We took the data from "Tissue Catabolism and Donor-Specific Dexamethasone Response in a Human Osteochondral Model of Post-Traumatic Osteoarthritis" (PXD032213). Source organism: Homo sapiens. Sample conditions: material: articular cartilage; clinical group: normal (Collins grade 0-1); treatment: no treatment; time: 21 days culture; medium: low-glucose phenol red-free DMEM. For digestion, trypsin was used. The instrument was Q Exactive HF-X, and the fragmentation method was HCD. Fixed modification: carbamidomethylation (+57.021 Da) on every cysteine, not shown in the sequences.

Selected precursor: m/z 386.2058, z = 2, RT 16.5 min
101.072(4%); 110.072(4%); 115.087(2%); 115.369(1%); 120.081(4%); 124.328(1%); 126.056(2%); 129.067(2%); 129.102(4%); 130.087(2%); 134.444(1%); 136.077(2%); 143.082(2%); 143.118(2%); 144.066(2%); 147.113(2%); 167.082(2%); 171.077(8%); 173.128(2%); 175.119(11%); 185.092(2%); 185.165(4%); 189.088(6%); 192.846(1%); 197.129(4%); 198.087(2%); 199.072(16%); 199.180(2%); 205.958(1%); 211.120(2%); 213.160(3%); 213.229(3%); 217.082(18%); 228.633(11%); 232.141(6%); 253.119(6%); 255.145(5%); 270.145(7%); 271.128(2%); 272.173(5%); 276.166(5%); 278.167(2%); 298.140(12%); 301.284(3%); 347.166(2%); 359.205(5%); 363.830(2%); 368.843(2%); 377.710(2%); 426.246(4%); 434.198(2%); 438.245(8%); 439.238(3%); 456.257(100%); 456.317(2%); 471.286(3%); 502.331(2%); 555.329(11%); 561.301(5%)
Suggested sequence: DTVPSPR [very strong]
Modified residues: none; Mass error: +6.2 ppm; Intensity explained: 63%; Backbone bonds with an ion: 5 of 6; From protein: Fibronectin (FN1, P02751); Taxon: Homo sapiens
Assigned peaks: 456.26 = y4, 217.08 = b2, 199.07 = b2-H2O, 298.14 = b3-H2O, 555.33 = y5, 175.12 = y1, 228.63 = y4++, 438.25 = y4-H2O, 189.09 = a2, 255.15 = y2-NH3, 272.17 = y2, 359.21 = y3, 197.13 = int. VP, 167.08 = int. PS-H2O, 278.17 = y5++, 185.09 = int. PS